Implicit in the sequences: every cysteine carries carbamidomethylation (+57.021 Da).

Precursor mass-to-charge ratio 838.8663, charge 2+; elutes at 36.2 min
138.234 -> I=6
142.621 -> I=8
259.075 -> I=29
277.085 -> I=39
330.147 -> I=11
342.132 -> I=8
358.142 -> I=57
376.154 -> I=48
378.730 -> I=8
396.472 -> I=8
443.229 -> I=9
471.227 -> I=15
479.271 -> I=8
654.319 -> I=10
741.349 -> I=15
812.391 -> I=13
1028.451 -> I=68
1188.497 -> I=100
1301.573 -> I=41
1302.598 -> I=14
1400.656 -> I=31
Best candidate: EM[+15.9949]VICSEASSTYQR 99%
Monoisotopic mass: 1675.7182 Da | Explained intensity: 85% | From protein: Transcriptional repressor NF-X1 (NFX1, Q12986) | Precursor neutral mass: 1675.718 Da
What each peak is:
ion	m/z
b2-H2O	259.075
b2	277.085
b3-H2O	358.142
b3	376.154
y8++	471.227
y5	654.319
y6	741.349
y7	812.391
y9	1028.451
y10	1188.497
y11	1301.573
y12	1400.656

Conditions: organism=Homo sapiens. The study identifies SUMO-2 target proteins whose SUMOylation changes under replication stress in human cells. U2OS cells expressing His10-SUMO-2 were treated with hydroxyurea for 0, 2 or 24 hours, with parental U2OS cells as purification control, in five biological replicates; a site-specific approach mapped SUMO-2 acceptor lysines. Experimental condition: strain: U2OS; extract: His10-SUMO-2 conjugate purification (denaturing). The protein sample was treated with trypsin for digestion. Peptides were fragmented with HCD.